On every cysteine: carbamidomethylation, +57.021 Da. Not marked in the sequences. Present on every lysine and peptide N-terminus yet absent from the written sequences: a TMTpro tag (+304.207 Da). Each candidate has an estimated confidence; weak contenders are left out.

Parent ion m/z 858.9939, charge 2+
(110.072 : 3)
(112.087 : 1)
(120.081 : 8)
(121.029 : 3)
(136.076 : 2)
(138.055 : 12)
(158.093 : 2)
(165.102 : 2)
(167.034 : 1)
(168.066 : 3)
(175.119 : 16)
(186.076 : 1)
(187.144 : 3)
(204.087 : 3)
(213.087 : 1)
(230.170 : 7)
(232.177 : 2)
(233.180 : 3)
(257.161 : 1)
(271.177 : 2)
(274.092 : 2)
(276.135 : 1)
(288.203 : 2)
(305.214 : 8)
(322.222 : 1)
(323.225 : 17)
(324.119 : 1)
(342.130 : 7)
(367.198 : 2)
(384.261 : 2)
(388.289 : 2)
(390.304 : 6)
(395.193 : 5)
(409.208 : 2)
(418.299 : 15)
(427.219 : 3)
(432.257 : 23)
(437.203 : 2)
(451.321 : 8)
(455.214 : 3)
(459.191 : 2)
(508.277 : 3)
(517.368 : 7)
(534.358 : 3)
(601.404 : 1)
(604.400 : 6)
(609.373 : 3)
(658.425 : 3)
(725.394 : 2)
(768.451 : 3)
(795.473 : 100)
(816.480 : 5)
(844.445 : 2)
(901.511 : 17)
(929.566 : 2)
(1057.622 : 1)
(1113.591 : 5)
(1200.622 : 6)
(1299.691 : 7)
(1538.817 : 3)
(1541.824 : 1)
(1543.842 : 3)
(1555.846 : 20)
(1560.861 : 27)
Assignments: 112.087 (Imm-R-NH3), 158.093 (y1-NH3), 175.119 (y1), 257.161 (y2-NH3), 305.214 (whole tag), 390.304 (a1), 418.299 (b1), 432.257 (y4), 517.368 (b2), 604.400 (b3), 816.480 (b5), 901.511 (y8), 929.566 (b6), 1057.622 (b7), 1113.591 (y10), 1200.622 (y11), 1299.691 (y12)
Peptide candidates:
  LVSPDLQLDASVR, 99%
Modifications: only the fixed ones | Explained intensity: 31% | From protein: Titin (TTN, Q8WZ42) | Location: 17446-17458 | Taxon: Homo sapiens | Measured neutral mass: 1715.973 Da | Stretches of unproven order: P4-D5, L8-D9, A10-V12

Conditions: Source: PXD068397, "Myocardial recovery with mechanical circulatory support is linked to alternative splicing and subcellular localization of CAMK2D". The sample was taken from Homo sapiens. enzyme=trypsin. Spectra from Q Exactive HF-X. The peak lists were processed by MaxQuant, which moves fragments of known charge to their 1+ m/z.